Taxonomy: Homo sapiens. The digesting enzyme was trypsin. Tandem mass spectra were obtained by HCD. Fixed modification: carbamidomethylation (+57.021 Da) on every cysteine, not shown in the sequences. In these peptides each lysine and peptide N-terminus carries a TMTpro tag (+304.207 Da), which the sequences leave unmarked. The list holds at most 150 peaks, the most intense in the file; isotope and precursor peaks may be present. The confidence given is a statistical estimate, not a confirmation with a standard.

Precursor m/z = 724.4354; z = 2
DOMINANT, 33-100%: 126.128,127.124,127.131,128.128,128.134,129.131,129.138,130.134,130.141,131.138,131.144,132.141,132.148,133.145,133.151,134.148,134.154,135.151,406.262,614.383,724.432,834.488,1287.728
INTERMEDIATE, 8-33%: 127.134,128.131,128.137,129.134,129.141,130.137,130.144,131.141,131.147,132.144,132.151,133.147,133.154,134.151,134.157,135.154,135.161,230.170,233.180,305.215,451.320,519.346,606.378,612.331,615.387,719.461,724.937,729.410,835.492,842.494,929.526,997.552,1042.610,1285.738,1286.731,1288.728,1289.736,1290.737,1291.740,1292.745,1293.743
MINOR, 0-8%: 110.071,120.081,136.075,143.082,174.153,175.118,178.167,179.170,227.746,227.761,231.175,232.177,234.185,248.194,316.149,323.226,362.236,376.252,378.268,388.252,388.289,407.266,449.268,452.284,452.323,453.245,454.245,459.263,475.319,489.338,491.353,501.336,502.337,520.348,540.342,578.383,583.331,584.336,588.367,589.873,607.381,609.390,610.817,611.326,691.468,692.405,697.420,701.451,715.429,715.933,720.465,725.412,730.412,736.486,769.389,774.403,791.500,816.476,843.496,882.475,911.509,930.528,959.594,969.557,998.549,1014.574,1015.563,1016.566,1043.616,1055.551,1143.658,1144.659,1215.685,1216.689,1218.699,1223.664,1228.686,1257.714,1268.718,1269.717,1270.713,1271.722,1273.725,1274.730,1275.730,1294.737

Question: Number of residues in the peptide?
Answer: It has 7 residues.

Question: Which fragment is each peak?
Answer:
451.32 y1 +K
614.38 y2 +Y
729.41 y3 +D
842.49 y4 +L
929.53 y5 +S
1042.61 y6 +I
406.26 b1 +T
519.35 b2 +I
606.38 b3 +S
719.46 b4 +L
834.49 b5 +D
997.55 b6 +Y
911.51 y5-H2O
501.34 b2-H2O
588.37 b3-H2O
701.45 b4-H2O
816.48 b5-H2O
378.27 a1
491.35 a2
578.38 a3
691.47 a4
969.56 a6
715.43 parent-H2O++
724.43 parent++
316.15 int. SLD
136.08 imm Y
305.22 tag ion
126.13 reporter
127.12 reporter
127.13 reporter
127.13 reporter
128.13 reporter
128.13 reporter
128.13 reporter
128.14 reporter
129.13 reporter
129.13 reporter
129.14 reporter
129.14 reporter
130.13 reporter
130.14 reporter
130.14 reporter
130.14 reporter
131.14 reporter
131.14 reporter
131.14 reporter
131.15 reporter
132.14 reporter
132.14 reporter
132.15 reporter
132.15 reporter
133.15 reporter
133.15 reporter
133.15 reporter
133.15 reporter
134.15 reporter
134.15 reporter
134.15 reporter
134.16 reporter
135.15 reporter
135.15 reporter
135.16 reporter
407.27 b1 M+1
452.32 y1 M+1
502.34 b2-H2O M+1
520.35 b2 M+1
607.38 b3 M+1
615.39 y2 M+1
715.93 parent-H2O++ M+1
720.47 b4 M+1
724.94 parent++ M+1
730.41 y3 M+1
835.49 b5 M+1
843.50 y4 M+1
930.53 y5 M+1
998.55 b6 M+1
1043.62 y6 M+1

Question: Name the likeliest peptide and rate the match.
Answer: TISLDYK 99%

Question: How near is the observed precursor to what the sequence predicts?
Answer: The calculated value is m/z 724.4362, and the resulting error is -1.2 ppm.

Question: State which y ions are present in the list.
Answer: y1, y2, y3, y4, y5 and y6.

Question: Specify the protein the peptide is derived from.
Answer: Activating signal cointegrator 1 complex subunit 3 (ASCC3, Q8N3C0), residues 191 to 197.